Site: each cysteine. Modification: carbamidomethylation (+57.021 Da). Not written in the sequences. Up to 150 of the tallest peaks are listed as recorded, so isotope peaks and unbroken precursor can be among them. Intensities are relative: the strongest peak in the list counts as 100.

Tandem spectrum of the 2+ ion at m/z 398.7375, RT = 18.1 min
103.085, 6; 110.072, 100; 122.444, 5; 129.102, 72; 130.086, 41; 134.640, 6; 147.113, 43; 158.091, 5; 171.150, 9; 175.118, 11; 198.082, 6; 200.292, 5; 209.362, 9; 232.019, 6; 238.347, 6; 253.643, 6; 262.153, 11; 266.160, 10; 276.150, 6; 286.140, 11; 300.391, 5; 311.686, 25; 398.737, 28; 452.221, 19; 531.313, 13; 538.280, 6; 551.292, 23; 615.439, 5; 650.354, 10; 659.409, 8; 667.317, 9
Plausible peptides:
#1 HKADVVK | 0.98
Modified residues: none
Elemental formula: C35H61N11O10
Error: +0.2 ppm
Bond coverage: 5 of 6
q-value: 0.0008
From protein: WD repeat-containing protein 11 (WDR11, Q9BZH6)
Location: 60-66
Species: Homo sapiens
Neutral mass: 795.460 Da
Fragment ions: immonium H = 110.072; y(1)-H2O = 129.102; y(1)-NH3 = 130.086; y(1) = 147.113; b(2) = 266.160; b(5)^2 = 276.150; int(ADV) = 286.140; precursor^2 = 398.737; b(4) = 452.221; y(5) = 531.313; b(5) = 551.292; b(6) = 650.354; y(6) = 659.409

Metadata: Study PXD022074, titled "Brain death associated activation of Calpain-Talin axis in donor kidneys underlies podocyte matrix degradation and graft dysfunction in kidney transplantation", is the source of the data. The biological source of the sample is Homo sapiens. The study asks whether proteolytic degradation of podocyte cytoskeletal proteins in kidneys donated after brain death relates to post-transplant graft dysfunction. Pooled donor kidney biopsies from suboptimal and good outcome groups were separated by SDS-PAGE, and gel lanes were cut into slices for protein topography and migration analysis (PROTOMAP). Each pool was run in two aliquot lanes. Recorded for this sample: run type: fraction series; material: kidney cortex biopsy, pooled; fraction: gel slice 06. Proteins were subjected to digestion with trypsin. Which instrument? Q Exactive HF.